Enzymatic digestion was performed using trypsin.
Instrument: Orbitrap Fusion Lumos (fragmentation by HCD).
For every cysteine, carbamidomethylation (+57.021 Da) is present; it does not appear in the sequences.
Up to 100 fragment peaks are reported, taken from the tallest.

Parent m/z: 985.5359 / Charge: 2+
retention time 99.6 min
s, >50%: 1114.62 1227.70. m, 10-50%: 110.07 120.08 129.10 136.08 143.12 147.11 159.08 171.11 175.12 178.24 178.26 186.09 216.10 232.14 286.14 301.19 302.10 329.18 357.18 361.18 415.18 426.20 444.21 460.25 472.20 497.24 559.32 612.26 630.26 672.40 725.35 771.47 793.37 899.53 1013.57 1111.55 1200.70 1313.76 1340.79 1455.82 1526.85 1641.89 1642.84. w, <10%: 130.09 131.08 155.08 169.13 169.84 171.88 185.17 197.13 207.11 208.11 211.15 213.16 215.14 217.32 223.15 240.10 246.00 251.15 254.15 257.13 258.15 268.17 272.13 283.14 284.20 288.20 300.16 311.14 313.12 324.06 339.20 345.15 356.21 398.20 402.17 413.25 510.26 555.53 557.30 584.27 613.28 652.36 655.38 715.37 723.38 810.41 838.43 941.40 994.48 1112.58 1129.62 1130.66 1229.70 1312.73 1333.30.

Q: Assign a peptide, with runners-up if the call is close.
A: SAGIDADILTNQVLVVEGR
Assignment confidence: very strong

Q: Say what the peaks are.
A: y11 (1227.70), y10 (1114.62), y9 (1013.57), y12 (1340.79), y4 (460.25), y2 (232.14), b3 (216.10), y13 (1455.82), y15 (1641.89), y1 (175.12), y6 (672.40), y5 (559.32), y3 (361.18), GID internal (286.14), GI-CO internal (143.12), y14 (1526.85), a4 (301.19), b4 (329.18), b5 (444.21), DAD internal (302.10), b2 (159.08), AGID internal (357.18), y8 (899.53), y7 (771.47), b8-H2O (725.35), b5-H2O (426.20), b7-H2O (612.26), GI internal (171.11), IDAD internal (415.18), b6-H2O (497.24), b9-H2O (838.43), IDA internal (300.16), VL internal (213.16), y6-NH3 (655.38), a2 (131.08), VL-CO internal (185.17), LT-H2O internal (197.13), LT internal (215.14)

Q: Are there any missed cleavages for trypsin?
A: Zero missed sites.

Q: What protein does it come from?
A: Sigma54 specific transcriptional regulator, Fis family (Moth_1713, Q2RHS4), residues 250 to 268; the same sequence is also encoded elsewhere (other genes: 2).